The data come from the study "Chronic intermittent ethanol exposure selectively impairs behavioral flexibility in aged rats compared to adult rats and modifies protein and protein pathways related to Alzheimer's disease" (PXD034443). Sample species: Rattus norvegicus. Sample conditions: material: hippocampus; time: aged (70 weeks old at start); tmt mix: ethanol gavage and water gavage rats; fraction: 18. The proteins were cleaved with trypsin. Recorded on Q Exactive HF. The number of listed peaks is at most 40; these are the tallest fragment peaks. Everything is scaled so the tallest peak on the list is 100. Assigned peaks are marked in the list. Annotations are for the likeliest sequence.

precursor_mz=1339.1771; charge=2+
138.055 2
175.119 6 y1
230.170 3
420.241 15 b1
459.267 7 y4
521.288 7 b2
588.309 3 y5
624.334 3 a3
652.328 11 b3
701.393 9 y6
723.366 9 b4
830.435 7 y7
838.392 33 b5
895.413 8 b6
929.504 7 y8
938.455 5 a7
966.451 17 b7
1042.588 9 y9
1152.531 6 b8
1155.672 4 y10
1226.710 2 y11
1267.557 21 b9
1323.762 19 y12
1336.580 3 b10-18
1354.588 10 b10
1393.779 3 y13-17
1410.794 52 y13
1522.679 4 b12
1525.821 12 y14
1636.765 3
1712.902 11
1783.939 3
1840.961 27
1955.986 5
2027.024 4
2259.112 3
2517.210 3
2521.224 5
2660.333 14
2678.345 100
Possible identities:
  (tmtpro)-DTMADGAWDSPALLVELENAVR	high, 99%
Formula: C110[13C]7H186N28[15N]2O39S; Calculated mass: 2676.3390 Da; Error: +0.3 ppm; Cleavages seen: 19 of 21; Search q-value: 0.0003; From protein: Neuronal pentraxin receptor (Nptxr, O35764); Taxon: Rattus norvegicus; Measured neutral mass: 2676.340 Da